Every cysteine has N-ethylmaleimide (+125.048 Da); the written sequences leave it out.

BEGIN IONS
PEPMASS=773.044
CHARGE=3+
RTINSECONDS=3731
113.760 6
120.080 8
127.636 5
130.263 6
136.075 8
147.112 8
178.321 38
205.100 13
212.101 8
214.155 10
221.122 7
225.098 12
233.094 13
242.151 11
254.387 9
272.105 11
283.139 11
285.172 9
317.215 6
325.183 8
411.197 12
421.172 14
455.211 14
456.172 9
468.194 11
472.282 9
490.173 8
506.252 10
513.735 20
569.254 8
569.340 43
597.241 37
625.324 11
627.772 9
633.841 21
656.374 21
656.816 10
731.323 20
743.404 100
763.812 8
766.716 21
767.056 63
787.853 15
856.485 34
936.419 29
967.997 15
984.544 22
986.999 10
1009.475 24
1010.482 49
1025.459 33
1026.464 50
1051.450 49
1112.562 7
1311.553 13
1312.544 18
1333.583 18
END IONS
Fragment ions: 214.155 = int QI-CO; 225.098 = b2; 242.151 = int QI; 283.139 = int PGQ; 285.172 = y5^2; 411.197 = int PGQQ; 455.211 = int PLED; 468.194 = b4; 472.282 = y4; 569.340 = y5; 597.241 = b5; 625.324 = y12-NH3^2; 633.841 = y12^2; 656.374 = y6; 731.323 = b13^2; 743.404 = y7; 787.853 = b14^2; 856.485 = y8; 936.419 = b8; 984.544 = y9; 1051.450 = b9; 1333.583 = b12
Putative peptide: SHGWEPLEDPGQQISSPPLSR (0.99)
Monoisotopic mass: 2316.1135 Da
Share of listed intensity explained: 48%
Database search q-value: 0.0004
Order not fixed by the main ion series: S1-H2, G3-W4, P6-E8, P10-Q12, P18-R21

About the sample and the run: Species listed for the study: Yarrowia lipolytica and Rhodotorula toruloides. Sample conditions: strain: IFO0880; material: cells; method: label-free data-dependent acquisition, Orbitrap Fusion Lumos. The enzyme used for digestion was trypsin. Fragmentation by HCD.